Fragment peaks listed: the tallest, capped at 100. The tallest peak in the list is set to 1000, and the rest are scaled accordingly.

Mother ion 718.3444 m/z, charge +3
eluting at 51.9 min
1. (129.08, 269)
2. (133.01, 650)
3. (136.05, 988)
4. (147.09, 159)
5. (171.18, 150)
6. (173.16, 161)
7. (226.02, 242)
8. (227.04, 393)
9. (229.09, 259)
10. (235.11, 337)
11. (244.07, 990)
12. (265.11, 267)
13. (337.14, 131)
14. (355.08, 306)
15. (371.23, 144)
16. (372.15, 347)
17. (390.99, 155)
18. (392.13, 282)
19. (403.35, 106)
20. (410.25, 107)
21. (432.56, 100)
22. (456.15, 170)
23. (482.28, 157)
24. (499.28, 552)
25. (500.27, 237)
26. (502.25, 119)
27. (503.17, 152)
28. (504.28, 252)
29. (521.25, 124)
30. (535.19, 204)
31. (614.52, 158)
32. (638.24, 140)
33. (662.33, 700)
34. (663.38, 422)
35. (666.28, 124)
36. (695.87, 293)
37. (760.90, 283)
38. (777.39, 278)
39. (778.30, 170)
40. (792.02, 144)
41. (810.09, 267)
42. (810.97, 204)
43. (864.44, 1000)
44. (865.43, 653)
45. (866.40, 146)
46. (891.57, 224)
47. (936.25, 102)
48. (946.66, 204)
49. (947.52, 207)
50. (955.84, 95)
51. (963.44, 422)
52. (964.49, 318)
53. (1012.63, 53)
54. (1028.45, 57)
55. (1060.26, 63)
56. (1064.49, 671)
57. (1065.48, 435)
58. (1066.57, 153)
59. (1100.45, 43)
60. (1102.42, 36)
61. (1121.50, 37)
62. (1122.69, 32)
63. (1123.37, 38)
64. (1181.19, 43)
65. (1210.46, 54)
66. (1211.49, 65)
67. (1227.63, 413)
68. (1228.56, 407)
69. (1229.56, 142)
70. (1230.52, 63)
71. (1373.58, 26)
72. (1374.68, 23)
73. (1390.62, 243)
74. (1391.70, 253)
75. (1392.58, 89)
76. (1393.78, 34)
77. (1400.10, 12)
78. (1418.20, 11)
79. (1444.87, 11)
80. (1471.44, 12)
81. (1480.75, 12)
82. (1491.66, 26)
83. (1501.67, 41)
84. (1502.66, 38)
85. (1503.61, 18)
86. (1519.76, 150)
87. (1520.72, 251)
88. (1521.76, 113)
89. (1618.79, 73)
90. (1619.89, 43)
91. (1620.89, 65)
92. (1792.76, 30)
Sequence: DQQYVEYYTVSDYPVRK [99%]
Mods: none | Calculated mass: 2152.0113 Da | Intensity explained: 62% | Backbone bonds with an ion: 13 of 16 | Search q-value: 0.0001 | Precursor neutral mass: 2152.011 Da
Annotation: 864.44 -> y7 | 244.07 -> b2 | 136.05 -> Imm-Y | 662.33 -> y5 | 1064.49 -> y9 | 865.43 -> y7 isotope | 499.28 -> y4 | 1065.48 -> y9 isotope | 963.44 -> y8 | 1227.63 -> y10 | 227.04 -> b2-NH3 | 372.15 -> b3 | 964.49 -> y8 isotope | 355.08 -> b3-NH3 | 695.87 -> y11 2+ | 777.39 -> y6 | 129.08 -> y1-H2O | 810.09 -> y13 2+ | 1391.70 -> y11 isotope | 1390.62 -> y11 | 226.02 -> b2-H2O | 500.27 -> y4 isotope | 891.57 -> y14 2+ | 535.19 -> b4 | 946.66 -> y15-H2O 2+ | 778.30 -> y6 isotope | 147.09 -> y1 | 614.52 -> y10 2+ | 482.28 -> y8 2+ or y4-NH3 | 1519.76 -> y12 | 410.25 -> y10 3+ | 955.84 -> y15 2+ | 1618.79 -> y13 | 1619.89 -> y13 isotope | 1501.67 -> y12-H2O | 1491.66 -> b12 | 1373.58 -> y11-NH3 | 1374.68 -> y11-NH3 isotope

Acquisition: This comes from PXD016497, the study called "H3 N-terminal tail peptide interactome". The sample analysed here came from Xenopus laevis. Experimental condition: material: egg extract; extract: biotinylated H3.3 N-terminal tail peptide pull-down, streptavidin beads. Proteolysis was carried out with trypsin. Spectra from Orbitrap Fusion, fragmentation method HCD. MS2 resolution: low (0.5 m/z tolerance).